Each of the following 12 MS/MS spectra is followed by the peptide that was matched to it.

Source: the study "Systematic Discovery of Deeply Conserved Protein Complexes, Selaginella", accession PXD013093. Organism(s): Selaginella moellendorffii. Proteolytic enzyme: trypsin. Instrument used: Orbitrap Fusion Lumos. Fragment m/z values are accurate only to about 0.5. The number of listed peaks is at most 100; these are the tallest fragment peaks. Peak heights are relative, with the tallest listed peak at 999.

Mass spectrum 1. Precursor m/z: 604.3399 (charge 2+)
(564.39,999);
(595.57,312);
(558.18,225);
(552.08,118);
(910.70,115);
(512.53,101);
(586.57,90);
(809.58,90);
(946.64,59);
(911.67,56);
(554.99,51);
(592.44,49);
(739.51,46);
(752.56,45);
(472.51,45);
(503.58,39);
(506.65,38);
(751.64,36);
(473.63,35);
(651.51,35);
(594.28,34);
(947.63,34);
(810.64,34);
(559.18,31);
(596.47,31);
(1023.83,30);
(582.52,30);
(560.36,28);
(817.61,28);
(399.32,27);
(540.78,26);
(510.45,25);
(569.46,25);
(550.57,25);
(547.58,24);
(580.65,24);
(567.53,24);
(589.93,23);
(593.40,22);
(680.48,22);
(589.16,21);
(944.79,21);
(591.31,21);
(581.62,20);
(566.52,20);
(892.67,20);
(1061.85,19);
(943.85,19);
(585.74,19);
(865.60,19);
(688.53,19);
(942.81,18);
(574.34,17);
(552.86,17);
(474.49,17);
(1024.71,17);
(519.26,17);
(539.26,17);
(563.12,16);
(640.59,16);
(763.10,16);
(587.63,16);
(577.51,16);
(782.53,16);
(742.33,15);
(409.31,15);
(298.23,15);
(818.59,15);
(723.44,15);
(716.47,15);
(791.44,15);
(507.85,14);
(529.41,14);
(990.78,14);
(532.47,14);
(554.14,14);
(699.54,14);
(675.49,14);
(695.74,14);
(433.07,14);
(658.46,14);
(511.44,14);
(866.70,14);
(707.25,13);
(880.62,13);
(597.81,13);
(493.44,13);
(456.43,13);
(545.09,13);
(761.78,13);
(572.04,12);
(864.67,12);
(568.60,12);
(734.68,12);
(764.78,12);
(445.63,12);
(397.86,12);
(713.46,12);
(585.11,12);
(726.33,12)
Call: LAITGTTGFQAK
Confidence: secure
Modifications: none
Bond coverage: 6 of 11
Fragment annotation: b4 399.32, y10++ 512.53, y5 550.57, prec-H2O++ 595.57, y6 651.51, y7 752.56, y8 809.58, y8 M+1 810.64, y9 910.70, y9 M+1 911.67, y10 1023.83, y10 M+1 1024.71

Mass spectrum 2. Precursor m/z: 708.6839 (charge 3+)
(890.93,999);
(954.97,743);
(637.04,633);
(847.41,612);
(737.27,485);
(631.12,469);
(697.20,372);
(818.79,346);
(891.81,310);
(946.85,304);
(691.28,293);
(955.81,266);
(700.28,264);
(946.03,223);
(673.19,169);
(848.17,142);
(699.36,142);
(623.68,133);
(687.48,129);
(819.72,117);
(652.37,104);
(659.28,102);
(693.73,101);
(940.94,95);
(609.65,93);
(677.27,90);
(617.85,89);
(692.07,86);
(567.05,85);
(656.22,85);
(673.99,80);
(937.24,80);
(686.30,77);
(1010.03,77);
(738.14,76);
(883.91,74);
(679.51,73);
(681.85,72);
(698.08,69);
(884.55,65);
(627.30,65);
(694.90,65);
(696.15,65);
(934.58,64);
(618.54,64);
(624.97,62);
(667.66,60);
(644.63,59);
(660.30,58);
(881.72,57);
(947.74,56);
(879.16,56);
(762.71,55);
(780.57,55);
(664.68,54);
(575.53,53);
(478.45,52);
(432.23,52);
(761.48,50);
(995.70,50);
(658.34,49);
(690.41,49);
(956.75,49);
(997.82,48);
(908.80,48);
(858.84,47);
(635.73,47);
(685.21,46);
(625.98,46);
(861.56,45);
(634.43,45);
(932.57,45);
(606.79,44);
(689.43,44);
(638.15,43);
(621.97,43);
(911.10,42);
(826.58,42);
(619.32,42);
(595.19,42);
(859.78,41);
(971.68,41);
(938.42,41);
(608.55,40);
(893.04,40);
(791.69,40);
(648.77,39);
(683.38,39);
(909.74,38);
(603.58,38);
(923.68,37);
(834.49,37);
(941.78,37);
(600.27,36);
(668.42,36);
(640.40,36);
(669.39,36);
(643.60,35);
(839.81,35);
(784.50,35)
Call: SEQSGYGAVIHGFSTEVLSR
Confidence: secure
Modifications: none
Bond coverage: 8 of 19
Fragment annotation: b4 432.23, y10++ 567.05, y11++ 623.68, y18+++ 637.04, b6 652.37, y12++ 673.19, b7-H2O 691.28, y13-H2O++ 699.36, y14++ 737.27, y15++ 818.79, y16++ 847.41, y17++ 890.93, y18++ 954.97

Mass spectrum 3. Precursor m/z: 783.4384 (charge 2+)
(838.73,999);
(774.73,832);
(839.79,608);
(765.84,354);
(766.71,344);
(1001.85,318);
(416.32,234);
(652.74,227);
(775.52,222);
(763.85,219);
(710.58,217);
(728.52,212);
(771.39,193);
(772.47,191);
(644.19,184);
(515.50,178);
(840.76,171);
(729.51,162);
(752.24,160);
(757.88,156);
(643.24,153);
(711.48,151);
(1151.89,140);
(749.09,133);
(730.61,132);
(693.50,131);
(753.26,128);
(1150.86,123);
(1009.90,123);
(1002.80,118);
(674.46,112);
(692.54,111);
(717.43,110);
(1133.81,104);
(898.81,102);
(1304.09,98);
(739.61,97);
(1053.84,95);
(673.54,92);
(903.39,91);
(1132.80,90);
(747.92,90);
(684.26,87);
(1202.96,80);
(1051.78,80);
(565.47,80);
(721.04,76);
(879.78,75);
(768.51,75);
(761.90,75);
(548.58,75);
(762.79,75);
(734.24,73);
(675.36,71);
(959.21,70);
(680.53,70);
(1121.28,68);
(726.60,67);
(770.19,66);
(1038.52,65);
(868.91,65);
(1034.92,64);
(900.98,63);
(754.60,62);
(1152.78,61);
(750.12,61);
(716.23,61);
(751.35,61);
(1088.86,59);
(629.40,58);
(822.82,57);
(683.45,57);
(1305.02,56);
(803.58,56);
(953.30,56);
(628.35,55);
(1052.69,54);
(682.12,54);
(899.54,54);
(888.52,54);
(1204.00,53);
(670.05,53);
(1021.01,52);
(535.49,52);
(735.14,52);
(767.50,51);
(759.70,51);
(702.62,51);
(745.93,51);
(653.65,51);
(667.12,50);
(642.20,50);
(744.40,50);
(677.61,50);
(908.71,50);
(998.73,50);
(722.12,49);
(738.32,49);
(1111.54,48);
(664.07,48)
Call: VYTNSYPLLVLQR
Confidence: secure
Modifications: none
Bond coverage: 7 of 12
Fragment annotation: y3 416.32, y4 515.50, b5 565.47, y11++ 652.74, b6 728.52, prec-H2O++ 774.73, y7 838.73, y7 M+1 839.79, y8 1001.85, y8 M+1 1002.80, b9 1051.78, b9 M+1 1052.69, y9 1088.86, b10-H2O 1132.80, b10-NH3 1133.81, b10 1150.86, y10 1202.96, y10 M+1 1204.00

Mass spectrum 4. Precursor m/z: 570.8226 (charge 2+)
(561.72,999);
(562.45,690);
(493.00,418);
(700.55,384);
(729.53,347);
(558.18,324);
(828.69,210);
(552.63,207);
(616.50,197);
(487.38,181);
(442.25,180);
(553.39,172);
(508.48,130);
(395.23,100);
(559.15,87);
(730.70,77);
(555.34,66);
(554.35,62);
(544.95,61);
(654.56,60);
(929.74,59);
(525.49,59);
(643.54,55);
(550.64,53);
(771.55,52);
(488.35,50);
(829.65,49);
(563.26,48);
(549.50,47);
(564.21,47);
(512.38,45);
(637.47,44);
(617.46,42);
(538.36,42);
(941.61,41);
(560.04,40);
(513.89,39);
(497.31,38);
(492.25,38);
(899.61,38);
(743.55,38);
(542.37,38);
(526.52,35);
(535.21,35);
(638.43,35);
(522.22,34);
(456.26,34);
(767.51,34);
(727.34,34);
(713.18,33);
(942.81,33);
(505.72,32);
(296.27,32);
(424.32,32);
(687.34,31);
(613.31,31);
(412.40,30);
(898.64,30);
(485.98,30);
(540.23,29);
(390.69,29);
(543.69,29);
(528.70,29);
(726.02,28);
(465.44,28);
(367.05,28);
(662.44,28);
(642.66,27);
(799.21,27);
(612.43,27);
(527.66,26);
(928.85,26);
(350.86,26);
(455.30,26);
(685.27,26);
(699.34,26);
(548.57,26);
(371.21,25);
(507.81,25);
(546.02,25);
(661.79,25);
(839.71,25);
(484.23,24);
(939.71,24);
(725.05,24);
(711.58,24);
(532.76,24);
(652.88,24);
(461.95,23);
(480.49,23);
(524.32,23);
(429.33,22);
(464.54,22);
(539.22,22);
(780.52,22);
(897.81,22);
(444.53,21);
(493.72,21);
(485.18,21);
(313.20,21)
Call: QALVLEPTNR
Confidence: secure
Modifications: none
Bond coverage: 4 of 9
Fragment annotation: b3-NH3 296.27, b4-NH3 395.23, b4 412.40, y4 487.38, y4 M+1 488.35, b5-NH3 508.48, b5 525.49, prec-H2O++ 561.72, y5 616.50, y5 M+1 617.46, b6-NH3 637.47, b6 654.56, y6 729.53, y6 M+1 730.70, y7 828.69, y7 M+1 829.65

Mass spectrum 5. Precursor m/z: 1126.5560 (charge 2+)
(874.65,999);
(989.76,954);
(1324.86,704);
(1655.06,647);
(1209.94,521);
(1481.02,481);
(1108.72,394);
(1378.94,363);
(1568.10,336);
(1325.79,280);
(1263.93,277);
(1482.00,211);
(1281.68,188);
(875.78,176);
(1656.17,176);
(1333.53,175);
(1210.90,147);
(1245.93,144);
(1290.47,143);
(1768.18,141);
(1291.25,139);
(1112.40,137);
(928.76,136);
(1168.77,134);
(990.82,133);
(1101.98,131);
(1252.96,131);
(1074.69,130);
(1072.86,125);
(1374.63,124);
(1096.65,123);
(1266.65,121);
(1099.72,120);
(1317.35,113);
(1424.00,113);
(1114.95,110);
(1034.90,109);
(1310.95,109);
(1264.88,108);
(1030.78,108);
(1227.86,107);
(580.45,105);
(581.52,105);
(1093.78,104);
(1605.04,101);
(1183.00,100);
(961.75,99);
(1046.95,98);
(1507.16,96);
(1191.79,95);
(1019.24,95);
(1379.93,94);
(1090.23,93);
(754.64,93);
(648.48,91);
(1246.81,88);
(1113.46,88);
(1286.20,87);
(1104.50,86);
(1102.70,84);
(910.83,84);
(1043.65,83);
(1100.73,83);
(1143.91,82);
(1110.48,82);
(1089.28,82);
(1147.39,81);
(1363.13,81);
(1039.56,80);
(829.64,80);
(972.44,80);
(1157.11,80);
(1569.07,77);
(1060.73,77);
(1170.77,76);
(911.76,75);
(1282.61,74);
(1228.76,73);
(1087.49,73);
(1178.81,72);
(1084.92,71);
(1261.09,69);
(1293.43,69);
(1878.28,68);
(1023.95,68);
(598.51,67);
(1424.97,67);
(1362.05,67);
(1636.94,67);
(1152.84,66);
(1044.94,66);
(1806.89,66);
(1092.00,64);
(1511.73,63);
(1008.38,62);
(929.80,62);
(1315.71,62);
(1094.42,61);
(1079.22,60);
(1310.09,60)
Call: VVNTAISSGVDGYDPETTATVR
Confidence: secure
Modifications: none
Bond coverage: 12 of 21
Fragment annotation: b6 598.51, b8-H2O 754.64, b9 829.64, y8 874.65, y8 M+1 875.78, b10-H2O 910.83, b10 928.76, b10 M+1 929.80, y9 989.76, y9 M+1 990.82, a12 1072.86, y10 1152.84, y11 1209.94, y11 M+1 1210.90, b13-H2O 1245.93, b13-H2O M+1 1246.81, b13 1263.93, b13 M+1 1264.88, y12 1324.86, y12 M+1 1325.79, b14 1378.94, b14 M+1 1379.93, y13 1424.00, y13 M+1 1424.97, y14 1481.02, y14 M+1 1482.00, y15 1568.10, y15 M+1 1569.07, b16 1605.04, y16-H2O 1636.94, y16 1655.06, y16 M+1 1656.17, y17 1768.18, b19 1878.28

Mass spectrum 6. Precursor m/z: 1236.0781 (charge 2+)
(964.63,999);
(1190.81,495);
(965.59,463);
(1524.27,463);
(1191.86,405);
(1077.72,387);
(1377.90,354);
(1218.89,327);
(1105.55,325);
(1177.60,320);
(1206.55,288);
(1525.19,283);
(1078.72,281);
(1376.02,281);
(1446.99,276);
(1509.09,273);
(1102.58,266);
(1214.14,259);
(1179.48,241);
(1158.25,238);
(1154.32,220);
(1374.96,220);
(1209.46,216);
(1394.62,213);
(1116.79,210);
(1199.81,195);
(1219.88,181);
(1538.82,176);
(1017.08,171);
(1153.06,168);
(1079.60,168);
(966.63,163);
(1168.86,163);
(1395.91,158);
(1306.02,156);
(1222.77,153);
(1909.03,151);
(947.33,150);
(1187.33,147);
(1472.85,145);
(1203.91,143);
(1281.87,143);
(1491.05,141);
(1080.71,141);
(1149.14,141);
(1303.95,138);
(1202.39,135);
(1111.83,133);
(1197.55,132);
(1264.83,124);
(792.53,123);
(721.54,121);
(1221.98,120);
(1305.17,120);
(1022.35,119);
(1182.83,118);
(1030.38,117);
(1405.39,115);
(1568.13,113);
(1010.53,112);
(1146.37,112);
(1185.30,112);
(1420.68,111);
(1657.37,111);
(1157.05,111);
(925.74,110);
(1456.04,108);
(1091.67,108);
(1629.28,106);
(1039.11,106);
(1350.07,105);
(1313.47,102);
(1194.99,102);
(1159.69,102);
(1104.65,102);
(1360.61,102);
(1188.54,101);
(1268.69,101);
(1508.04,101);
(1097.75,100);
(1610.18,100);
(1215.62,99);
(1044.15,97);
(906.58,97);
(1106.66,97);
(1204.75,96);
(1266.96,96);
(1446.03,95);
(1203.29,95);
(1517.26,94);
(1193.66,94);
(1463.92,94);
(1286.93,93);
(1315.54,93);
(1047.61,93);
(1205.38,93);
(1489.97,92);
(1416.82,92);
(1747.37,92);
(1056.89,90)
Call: FASEQGNEYAALLIGDAYYYGR
Confidence: probable
Modifications: none
Bond coverage: 9 of 21
Fragment annotation: y5 721.54, y6 792.53, y8 964.63, y8 M+1 965.59, y9 1077.72, y9 M+1 1078.72, b10 1097.75, y10 1190.81, y10 M+1 1191.86, y11 1303.95, y12 1374.96, y13 1446.03, b14-H2O 1489.97, y17 1909.03

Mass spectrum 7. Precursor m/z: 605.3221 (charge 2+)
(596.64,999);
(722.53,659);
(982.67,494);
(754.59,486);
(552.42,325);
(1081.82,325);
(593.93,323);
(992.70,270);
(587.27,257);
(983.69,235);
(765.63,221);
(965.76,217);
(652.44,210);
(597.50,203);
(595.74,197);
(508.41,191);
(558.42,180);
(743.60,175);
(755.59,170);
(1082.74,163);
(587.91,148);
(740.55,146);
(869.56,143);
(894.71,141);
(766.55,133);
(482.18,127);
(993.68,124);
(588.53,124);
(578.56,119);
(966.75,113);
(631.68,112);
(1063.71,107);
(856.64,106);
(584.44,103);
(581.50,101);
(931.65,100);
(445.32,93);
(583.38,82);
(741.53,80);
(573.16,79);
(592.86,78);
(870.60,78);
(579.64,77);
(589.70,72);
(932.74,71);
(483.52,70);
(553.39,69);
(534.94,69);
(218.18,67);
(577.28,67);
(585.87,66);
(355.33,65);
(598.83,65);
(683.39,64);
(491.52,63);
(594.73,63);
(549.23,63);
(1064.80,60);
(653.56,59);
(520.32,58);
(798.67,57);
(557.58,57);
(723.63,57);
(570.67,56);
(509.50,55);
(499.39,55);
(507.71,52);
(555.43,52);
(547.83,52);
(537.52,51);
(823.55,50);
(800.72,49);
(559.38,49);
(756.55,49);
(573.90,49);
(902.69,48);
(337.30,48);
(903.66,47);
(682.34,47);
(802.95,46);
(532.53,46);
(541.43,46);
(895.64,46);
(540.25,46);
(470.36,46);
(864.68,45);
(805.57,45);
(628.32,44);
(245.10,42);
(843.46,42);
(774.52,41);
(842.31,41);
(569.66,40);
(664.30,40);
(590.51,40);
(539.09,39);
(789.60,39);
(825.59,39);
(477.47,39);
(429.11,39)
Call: KVLEEYTEAK
Confidence: probable
Modifications: none
Bond coverage: 6 of 9
Fragment annotation: b5-H2O 581.50, prec-H2O++ 596.64, y6 740.55, y6 M+1 741.53, y7 869.56, y7 M+1 870.60, y8 982.67, y8 M+1 983.69, b8 992.70, b8 M+1 993.68, b9 1063.71, b9 M+1 1064.80, y9 1081.82, y9 M+1 1082.74

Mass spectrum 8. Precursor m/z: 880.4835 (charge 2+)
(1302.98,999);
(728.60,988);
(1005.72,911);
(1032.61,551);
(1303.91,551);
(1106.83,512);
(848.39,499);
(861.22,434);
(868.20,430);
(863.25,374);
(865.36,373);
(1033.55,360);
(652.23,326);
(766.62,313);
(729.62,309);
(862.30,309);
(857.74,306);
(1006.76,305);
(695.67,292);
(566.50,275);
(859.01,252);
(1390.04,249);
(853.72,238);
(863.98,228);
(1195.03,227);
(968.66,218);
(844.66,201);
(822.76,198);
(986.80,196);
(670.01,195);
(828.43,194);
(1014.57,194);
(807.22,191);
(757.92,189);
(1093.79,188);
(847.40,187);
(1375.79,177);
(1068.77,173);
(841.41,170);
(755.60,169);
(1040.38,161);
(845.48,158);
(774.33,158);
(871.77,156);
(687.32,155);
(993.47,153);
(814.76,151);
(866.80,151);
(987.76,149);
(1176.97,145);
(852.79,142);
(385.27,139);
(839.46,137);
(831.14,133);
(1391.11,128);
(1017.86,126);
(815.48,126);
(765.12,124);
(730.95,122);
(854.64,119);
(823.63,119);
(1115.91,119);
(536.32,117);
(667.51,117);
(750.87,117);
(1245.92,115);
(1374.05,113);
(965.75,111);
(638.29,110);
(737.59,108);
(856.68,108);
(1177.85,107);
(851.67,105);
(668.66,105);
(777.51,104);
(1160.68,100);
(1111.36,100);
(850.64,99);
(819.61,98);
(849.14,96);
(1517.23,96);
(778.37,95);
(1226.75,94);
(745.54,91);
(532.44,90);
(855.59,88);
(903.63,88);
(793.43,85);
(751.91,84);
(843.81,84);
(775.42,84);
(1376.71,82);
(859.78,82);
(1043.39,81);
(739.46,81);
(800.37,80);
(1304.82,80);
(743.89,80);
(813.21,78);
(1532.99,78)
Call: VEAASPVTPIQTPPQPK
Confidence: secure
Modifications: none
Bond coverage: 9 of 16
Fragment annotation: y5 566.50, y12++ 652.23, y6 667.51, y13++ 695.67, b8-H2O 737.59, b8 755.60, y15++ 766.62, y16++ 831.14, prec-H2O++ 871.77, b10 965.75, y9 1005.72, y9 M+1 1006.76, b11 1093.79, y10 1106.83, y12 1302.98, y12 M+1 1303.91, y13 1390.04, y13 M+1 1391.11

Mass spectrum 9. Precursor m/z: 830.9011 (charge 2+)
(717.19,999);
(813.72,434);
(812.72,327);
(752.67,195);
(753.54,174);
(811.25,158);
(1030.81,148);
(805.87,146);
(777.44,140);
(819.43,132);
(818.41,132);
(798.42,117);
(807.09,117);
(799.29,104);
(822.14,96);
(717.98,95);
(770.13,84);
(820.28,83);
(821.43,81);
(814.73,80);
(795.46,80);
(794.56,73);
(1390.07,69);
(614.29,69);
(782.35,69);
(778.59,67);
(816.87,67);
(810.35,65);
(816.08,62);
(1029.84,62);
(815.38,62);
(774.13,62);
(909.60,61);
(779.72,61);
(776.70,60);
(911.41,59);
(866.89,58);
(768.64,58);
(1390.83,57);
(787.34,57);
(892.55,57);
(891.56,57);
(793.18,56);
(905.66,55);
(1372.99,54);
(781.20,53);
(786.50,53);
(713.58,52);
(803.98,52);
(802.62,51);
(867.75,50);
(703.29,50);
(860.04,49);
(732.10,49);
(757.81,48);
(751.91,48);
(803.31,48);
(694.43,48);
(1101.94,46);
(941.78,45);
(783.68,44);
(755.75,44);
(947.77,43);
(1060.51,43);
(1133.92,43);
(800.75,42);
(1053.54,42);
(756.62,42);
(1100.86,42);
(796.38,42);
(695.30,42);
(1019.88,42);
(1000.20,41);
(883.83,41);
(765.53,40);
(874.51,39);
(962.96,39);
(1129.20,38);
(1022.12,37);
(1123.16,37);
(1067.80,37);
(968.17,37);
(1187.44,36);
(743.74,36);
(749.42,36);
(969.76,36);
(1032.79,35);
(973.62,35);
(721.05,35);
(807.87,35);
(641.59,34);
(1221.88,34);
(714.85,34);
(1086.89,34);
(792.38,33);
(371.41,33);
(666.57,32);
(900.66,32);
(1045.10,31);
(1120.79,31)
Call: SATGDEAYNPNGLVPR
Confidence: probable
Modifications: none
Bond coverage: 5 of 15
Fragment annotation: y3 371.41, y7 752.67, b8-H2O 777.44, b8-H2O M+1 778.59, b8 795.46, b8 M+1 796.38, prec-H2O++ 822.14, b9-H2O 891.56, b9-NH3 892.55, b9 909.60, y9 1029.84, y10 1100.86

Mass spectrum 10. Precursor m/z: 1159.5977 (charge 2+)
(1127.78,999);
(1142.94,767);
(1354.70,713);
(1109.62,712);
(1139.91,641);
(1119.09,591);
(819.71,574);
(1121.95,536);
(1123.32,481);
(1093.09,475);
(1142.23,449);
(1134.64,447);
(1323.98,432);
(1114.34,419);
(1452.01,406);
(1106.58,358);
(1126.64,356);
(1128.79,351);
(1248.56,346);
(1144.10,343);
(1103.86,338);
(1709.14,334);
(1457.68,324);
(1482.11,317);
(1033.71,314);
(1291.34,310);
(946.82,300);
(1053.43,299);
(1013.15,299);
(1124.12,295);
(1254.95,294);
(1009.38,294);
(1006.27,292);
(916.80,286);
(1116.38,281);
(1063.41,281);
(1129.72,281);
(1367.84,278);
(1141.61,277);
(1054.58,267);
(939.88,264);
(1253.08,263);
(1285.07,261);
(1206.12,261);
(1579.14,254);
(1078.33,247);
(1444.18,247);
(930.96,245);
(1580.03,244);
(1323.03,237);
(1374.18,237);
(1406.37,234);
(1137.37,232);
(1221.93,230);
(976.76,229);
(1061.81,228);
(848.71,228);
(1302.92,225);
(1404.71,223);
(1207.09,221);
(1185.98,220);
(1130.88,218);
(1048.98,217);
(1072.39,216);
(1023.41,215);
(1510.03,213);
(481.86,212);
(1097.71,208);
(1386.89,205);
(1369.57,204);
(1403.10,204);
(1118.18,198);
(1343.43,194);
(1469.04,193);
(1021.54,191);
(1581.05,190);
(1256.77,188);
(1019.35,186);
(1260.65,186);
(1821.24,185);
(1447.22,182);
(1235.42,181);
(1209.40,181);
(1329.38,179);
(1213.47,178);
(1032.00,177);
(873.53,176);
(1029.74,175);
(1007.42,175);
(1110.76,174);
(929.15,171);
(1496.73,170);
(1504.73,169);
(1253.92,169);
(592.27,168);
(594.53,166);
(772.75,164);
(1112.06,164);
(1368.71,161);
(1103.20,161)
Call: QLQQIQGAETSTTIINAEASSK
Confidence: probable
Modifications: none
Bond coverage: 8 of 21
Fragment annotation: b5-NH3 594.53, y8 819.71, y10 1033.71, b10 1097.71, y11 1134.64, y12 1221.93, y13 1323.03, b13 1386.89, y14 1452.01, b16-H2O 1709.14, y18 1821.24

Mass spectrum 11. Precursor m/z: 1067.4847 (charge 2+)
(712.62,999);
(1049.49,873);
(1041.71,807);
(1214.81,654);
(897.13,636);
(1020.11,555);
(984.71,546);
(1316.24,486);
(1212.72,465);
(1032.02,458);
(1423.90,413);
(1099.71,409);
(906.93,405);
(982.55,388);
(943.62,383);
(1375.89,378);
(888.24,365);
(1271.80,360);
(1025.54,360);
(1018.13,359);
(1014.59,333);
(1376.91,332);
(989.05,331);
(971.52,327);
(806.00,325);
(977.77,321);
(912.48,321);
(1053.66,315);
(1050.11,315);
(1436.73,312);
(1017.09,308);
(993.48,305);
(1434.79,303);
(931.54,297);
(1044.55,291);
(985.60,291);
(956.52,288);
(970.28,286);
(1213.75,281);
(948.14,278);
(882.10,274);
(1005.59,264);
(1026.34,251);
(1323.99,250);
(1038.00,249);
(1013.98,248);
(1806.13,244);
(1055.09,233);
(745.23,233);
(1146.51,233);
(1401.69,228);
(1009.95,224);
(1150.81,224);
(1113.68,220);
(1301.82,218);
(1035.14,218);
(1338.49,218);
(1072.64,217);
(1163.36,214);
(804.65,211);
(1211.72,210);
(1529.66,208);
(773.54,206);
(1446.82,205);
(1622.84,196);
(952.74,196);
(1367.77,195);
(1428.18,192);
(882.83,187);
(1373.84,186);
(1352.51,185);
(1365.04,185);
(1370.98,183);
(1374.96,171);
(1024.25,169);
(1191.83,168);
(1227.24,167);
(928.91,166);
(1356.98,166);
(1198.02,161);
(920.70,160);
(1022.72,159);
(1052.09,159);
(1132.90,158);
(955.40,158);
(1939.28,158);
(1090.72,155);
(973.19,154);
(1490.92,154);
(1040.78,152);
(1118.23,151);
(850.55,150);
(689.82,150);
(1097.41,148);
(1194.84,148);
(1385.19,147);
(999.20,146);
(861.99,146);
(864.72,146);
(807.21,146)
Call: NLDTSLDYLDGGENDAFFK
Confidence: probable
Modifications: none
Bond coverage: 6 of 18
Fragment annotation: y9 984.71, y9 M+1 985.60, y10 1099.71, b10 1150.81, y11 1212.72, y11 M+1 1213.75, y12 1375.89, y12 M+1 1376.91, y13 1490.92, b15 1622.84

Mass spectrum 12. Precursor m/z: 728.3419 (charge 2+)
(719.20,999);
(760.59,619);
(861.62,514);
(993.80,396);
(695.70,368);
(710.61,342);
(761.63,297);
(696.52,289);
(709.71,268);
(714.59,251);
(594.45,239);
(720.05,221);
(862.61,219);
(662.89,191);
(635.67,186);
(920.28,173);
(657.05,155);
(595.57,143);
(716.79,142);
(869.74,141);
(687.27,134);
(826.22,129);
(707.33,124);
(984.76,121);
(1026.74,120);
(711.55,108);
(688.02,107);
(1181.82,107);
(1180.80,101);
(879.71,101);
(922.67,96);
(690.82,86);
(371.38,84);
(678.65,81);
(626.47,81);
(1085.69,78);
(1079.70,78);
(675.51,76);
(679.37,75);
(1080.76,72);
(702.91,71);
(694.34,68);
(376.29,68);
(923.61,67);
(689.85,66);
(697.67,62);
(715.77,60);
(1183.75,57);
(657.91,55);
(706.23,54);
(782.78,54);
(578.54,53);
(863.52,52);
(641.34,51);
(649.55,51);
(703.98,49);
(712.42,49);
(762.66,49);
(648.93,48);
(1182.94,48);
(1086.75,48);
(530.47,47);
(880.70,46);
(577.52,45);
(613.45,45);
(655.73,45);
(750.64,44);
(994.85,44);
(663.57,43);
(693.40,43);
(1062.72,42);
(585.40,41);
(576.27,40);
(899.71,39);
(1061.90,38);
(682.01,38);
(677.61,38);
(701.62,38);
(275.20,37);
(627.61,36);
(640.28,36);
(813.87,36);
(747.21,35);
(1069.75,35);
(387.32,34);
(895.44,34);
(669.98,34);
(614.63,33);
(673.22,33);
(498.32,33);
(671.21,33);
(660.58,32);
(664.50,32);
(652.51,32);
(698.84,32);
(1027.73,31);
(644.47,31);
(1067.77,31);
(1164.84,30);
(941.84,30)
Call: ADDKFEYTDPVR
Confidence: probable
Modifications: none
Bond coverage: 3 of 11
Fragment annotation: y3 371.38, y10-H2O++ 626.47, y10++ 635.67, b6 706.23, prec-H2O++ 719.20